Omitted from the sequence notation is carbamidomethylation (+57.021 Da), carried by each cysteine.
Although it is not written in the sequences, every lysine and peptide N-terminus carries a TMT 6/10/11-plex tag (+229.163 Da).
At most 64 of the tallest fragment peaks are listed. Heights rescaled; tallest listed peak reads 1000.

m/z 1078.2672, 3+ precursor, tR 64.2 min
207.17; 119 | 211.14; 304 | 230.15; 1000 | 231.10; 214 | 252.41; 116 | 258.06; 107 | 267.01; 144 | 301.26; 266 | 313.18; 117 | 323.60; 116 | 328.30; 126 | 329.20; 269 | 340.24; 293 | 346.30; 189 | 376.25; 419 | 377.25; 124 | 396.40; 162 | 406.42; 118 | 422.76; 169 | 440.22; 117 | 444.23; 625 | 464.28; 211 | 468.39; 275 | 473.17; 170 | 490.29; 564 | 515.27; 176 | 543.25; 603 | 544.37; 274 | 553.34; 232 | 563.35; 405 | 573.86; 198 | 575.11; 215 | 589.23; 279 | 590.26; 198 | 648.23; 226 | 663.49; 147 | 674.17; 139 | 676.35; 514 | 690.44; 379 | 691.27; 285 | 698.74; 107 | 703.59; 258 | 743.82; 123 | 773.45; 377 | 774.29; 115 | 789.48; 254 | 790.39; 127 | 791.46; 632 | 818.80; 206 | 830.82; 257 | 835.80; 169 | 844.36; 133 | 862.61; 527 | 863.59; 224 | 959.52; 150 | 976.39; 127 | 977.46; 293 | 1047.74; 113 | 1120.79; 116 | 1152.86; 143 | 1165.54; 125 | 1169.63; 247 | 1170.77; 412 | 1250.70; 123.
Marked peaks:
| m/z | ion |
|---|---|
| 791.46 | b5 |
| 444.23 | b2 |
| 543.25 | b3 |
| 490.29 | y2 |
| 862.61 | b6 |
| 376.25 | y1 |
| 690.44 | b4 |
| 773.45 | b5-H2O |
| 589.23 | y3 |
| 544.37 | b3 M+1 |
| 329.20 | b1 |
| 301.26 | a1 |
| 1169.63 | y8 |
| 863.59 | b6 M+1 |
| 515.27 | a3 |
| 473.17 | y2-NH3 |
| 959.52 | y6 |
| 844.36 | b6-H2O |
| 976.39 | b7 |
| 377.25 | y1 M+1 |
| 774.29 | b5-H2O M+1 |
Peptide: VDVFTANTSLSSGPLPTFPLEQLVNK
Assignment confidence: 0.99
Calculated mass: 3231.7797 Da
Precursor error: +0.0 ppm
Explained intensity: 42%
Bond coverage: 12 of 25
Organism: Mus musculus
Observed mass: 3231.780 Da
Residues whose order the peaks leave open: T8-F18, P19-L20, E21-L23

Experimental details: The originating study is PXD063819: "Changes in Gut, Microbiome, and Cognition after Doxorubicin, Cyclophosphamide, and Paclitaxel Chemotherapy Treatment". The sample material stems from Mus musculus. Cleavage enzyme: trypsin. The experiment used Orbitrap Eclipse as its mass spectrometer. The fragment scans are low resolution (about ±0.5 m/z).